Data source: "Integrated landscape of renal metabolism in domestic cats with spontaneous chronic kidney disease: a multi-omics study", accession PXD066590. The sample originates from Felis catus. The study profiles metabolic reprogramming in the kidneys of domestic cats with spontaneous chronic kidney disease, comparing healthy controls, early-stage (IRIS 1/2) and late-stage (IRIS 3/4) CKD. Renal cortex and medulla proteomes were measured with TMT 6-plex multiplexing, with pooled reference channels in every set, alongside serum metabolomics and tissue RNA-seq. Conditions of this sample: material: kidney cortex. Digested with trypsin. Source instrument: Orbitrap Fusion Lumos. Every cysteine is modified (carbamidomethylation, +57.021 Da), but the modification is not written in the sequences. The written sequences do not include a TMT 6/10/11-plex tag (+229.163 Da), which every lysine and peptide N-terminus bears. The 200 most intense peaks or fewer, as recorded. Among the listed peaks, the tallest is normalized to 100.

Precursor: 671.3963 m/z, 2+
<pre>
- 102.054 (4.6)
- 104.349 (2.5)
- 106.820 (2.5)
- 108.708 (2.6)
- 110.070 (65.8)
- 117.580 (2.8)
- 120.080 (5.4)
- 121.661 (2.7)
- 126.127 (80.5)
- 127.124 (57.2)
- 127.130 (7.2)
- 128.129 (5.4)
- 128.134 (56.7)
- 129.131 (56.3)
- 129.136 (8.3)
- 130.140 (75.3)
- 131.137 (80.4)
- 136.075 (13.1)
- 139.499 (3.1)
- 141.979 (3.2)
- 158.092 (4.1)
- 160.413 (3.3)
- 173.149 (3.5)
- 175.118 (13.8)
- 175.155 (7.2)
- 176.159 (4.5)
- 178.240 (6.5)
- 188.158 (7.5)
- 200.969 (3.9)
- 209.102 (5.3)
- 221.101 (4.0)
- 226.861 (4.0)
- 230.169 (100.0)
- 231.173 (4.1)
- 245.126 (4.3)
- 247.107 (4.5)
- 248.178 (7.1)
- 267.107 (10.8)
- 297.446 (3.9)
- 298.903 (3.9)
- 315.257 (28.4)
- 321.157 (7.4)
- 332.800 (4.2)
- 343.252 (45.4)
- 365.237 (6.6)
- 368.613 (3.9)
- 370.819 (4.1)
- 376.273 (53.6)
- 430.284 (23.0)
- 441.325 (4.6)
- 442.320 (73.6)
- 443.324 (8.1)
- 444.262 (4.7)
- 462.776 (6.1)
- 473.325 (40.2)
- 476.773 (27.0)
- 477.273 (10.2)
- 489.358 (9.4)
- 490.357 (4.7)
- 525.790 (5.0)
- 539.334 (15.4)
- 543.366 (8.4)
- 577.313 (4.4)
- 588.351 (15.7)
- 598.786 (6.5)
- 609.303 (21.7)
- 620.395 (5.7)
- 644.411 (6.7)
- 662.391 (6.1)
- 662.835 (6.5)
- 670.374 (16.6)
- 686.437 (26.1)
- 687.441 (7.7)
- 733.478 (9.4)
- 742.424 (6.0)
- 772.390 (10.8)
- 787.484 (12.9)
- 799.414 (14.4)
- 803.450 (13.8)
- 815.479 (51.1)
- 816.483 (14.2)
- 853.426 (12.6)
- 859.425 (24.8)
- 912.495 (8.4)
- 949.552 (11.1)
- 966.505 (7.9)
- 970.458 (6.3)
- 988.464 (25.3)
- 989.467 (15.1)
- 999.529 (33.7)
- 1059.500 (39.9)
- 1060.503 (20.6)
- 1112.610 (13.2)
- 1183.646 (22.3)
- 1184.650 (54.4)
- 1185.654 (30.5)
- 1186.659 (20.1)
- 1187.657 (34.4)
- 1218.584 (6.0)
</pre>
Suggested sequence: ISLEMYK (prob. 0.95)
PTMs: only the fixed ones
Monoisotopic mass: 1340.7780 Da
Mass error: +0.1 ppm
Bonds covered: 5 of 6
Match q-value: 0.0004
Source protein: Sushi domain-containing protein (A0ABI7W889)
Position in protein: 172-178
Residues whose order the peaks leave open: E4-M5
Fragment matches: 376.273 -> y1+; 539.334 -> y2+; 799.414 -> y4+; 912.495 -> y5+; 999.529 -> y6+; 343.252 -> b1+; 430.284 -> b2+; 543.366 -> b3+; 803.450 -> b5+; 966.505 -> b6+; 315.257 -> a1+; 662.391 -> p-H2O++; 102.054 -> E immonium; 136.075 -> Y immonium; 230.169 -> cleaved tag; 126.127 -> tag reporter; 127.124 -> tag reporter; 127.130 -> tag reporter; 128.129 -> tag reporter; 128.134 -> tag reporter; 129.131 -> tag reporter; 129.136 -> tag reporter; 130.140 -> tag reporter; 131.137 -> tag reporter; 231.173 -> cleaved tag M+1